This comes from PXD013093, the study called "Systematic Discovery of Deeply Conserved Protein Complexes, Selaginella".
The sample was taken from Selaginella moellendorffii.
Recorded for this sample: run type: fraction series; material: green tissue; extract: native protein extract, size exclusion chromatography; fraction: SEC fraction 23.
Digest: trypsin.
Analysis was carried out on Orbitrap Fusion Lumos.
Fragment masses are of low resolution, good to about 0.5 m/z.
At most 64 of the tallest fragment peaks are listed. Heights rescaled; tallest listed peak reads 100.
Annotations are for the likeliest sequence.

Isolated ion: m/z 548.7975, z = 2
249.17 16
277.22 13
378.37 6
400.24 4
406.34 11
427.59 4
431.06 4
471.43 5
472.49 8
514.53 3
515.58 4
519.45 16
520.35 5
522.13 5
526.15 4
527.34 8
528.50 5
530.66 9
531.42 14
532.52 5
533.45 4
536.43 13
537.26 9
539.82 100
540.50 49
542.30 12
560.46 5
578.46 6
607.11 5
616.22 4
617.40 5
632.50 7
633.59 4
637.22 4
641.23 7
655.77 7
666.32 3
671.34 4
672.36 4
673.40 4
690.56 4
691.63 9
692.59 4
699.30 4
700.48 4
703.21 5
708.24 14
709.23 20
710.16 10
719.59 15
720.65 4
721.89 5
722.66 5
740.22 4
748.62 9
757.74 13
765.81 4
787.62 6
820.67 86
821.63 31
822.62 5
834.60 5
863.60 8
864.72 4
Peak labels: 406.34 (y(4)) | 519.45 (y(5)) | 632.50 (y(6)) | 719.59 (y(7)) | 820.67 (y(8)) | 277.22 (b(2)) | 378.37 (b(3)) | 578.46 (b(5)) | 691.63 (b(6)) | 748.62 (b(7)) | 863.60 (b(8)) | 560.46 (b(5)-H2O) | 249.17 (a(2)) | 539.82 (prec-H2O²⁺) | 520.35 (y(5) M+1) | 692.59 (b(6) M+1) | 821.63 (y(8) M+1) | 864.72 (b(8) M+1)
Best hit: YLTSLIGDSK, probability 0.99
Formula: C49H81N11O17
Cleavages seen: 7 of 9
Observed mass: 1095.580 Da